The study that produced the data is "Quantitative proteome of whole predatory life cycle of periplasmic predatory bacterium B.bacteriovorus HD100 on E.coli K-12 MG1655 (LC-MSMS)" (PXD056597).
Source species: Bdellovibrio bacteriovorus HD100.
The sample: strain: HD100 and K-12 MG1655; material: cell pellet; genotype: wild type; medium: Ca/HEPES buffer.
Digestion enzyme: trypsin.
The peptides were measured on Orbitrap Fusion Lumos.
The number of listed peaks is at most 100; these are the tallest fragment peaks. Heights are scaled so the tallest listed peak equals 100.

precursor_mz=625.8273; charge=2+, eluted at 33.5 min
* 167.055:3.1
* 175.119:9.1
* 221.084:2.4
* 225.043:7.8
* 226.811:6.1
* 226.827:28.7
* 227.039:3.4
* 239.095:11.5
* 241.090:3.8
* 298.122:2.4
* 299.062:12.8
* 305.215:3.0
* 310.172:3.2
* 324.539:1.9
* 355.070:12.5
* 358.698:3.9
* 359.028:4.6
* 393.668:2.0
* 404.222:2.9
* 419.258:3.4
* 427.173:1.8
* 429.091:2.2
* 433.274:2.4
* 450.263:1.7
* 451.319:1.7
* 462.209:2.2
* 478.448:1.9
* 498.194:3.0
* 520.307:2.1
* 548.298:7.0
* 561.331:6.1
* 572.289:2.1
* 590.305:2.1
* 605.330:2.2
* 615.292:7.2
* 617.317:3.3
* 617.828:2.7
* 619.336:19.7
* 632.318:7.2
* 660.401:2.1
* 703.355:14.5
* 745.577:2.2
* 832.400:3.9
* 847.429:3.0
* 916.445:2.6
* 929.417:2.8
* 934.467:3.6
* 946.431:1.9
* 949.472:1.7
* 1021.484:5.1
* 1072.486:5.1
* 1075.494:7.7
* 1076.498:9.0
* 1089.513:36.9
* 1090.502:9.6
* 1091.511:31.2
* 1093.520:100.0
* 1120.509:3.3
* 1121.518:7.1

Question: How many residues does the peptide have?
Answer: Residues: 9.

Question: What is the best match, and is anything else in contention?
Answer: [TMTpro]-NEAPMSAAR [very strong, 99%]

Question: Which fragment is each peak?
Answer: y1 at 175.119, y4 at 404.222, y6 at 632.318, y7 at 703.355, y8 at 832.400, b1 at 419.258, b2 at 548.298, b3 at 619.336, b5 at 847.429, b6 at 934.467, y6-NH3 at 615.292, b6-H2O at 916.445, a2 at 520.307, p-NH3^2 at 617.317, whole tag at 305.215

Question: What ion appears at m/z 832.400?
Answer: What appears at m/z 832.400 is y8, namely the last 8 residues (EAPMSAAR), charge 1+.

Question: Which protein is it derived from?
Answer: DNA mismatch repair protein MutS (mutS, Q6MLQ3), residues 202 to 210.

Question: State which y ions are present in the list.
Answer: y1, y4, y6, y7 and y8.